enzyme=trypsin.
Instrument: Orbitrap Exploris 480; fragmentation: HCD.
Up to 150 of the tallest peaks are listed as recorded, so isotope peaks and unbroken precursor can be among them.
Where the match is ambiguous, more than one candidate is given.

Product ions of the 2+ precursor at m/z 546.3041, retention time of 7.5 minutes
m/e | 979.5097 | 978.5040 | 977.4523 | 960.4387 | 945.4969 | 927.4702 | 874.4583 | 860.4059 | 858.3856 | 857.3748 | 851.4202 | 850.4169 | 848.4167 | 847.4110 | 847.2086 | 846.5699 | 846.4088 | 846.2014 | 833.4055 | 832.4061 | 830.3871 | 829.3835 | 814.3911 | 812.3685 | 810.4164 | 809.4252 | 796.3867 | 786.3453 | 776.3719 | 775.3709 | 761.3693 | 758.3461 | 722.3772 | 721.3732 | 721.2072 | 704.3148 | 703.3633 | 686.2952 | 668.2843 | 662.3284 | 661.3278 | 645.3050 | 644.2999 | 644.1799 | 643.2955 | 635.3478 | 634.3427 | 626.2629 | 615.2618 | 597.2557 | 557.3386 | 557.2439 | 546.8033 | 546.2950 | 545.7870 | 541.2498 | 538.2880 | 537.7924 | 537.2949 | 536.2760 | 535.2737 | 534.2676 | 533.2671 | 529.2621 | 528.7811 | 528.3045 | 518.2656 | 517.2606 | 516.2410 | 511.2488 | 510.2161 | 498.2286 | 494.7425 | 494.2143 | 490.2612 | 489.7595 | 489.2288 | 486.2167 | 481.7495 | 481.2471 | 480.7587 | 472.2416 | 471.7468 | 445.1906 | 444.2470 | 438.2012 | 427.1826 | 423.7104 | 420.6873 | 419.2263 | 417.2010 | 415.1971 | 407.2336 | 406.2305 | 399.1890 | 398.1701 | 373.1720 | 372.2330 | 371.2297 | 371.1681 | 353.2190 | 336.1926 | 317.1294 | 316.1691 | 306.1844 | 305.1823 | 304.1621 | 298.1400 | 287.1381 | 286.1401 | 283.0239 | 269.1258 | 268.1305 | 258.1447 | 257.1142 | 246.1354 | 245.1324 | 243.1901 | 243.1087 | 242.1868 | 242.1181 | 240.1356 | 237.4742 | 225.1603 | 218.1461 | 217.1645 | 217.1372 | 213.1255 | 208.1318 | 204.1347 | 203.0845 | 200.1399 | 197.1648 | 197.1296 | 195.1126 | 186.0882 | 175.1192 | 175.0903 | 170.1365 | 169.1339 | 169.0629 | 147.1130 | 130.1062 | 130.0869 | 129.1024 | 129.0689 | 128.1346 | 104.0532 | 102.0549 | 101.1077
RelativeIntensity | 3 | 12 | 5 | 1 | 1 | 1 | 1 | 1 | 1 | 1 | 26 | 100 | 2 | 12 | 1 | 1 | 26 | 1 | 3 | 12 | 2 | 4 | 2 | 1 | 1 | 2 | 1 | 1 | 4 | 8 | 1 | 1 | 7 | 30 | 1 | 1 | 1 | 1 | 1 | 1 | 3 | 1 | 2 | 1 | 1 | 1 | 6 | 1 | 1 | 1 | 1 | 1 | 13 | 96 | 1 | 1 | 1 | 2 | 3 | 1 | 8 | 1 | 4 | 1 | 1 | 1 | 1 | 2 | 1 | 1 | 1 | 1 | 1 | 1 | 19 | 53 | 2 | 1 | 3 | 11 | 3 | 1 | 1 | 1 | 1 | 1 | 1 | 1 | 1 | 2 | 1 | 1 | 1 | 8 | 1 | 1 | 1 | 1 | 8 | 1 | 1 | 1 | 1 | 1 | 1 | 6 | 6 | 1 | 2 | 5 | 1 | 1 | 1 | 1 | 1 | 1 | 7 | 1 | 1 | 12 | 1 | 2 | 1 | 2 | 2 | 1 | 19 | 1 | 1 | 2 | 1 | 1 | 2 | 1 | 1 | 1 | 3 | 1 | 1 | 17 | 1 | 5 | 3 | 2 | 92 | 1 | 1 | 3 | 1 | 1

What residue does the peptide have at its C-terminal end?
Lysine [K].

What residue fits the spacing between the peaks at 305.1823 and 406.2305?
The observed gap, 101.0482, agrees with the residue mass of threonine (T), 101.0477.

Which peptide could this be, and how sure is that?
  IKESVETSAK, probability 99%

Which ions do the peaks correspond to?
- 101.1077: imm. K
- 102.0549: imm. E
- 129.1024: y1-H2O
- 130.0869: y1-NH3
- 130.1062: y1-H2O iso1
- 147.1130: y1
- 200.1399: y2-H2O
- 225.1603: b2-NH3
- 240.1356: int. KE-H2O
- 242.1868: b2
- 243.1901: b2 iso1
- 258.1447: int. KE
- 305.1823: y3
- 306.1844: y3 iso1
- 353.2190: b3-H2O
- 371.2297: b3
- 372.2330: b3 iso1
- 406.2305: y4
- 407.2336: y4 iso1
- 417.2010: y8-NH3^2
- 444.2470: int. KESV
- 445.1906: int. ESVE
- 480.7587: y9-H2O^2
- 481.2471: y9-NH3^2
- 481.7495: y9-NH3^2 iso1
- 489.7595: y9^2
- 490.2612: y9^2 iso1
- 517.2606: y5-H2O
- 518.2656: y5-H2O iso1
- 535.2737: y5
- 536.2760: y5 iso1
- 537.2949: precursor-H2O^2
- 537.7924: precursor-H2O^2 iso1
- 634.3427: y6
- 635.3478: y6 iso1
- 703.3633: y7-H2O
- 721.3732: y7
- 722.3772: y7 iso1
- 832.4061: y8-H2O
- 833.4055: y8-H2O iso1
- 850.4169: y8
- 851.4202: y8 iso1
- 874.4583: b8
- 945.4969: b9
- 978.5040: y9
- 979.5097: y9 iso1
Probable second peptide in the scan: LMANQNNTGK [z=2] - y2 204.1347, b2 245.1324, b3 316.1691, y4 419.2263, y5 533.2671, y6 661.3278, y7 775.3709, y8 846.4088, y9 977.4523